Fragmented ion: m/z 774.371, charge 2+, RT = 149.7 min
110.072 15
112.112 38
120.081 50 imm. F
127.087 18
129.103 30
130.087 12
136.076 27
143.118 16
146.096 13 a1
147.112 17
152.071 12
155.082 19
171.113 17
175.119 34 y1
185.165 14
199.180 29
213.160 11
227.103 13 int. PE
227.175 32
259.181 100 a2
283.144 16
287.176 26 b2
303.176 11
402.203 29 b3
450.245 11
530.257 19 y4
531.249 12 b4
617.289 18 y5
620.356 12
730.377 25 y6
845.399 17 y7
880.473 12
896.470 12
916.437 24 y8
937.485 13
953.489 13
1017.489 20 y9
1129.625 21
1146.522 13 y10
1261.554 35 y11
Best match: (+26)-FLDETADLSPEER
Reliability: leaning
Other contenders: none in contention
Observed mass: 1546.727 Da

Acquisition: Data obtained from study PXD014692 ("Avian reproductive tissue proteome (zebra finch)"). Taxonomy: Taeniopygia guttata. The sample: run type: fraction series; extract: RIPA buffer protein extract, SDS-PAGE in-gel tryptic digest. The proteins had been digested by trypsin. These are HCD spectra acquired on Q Exactive.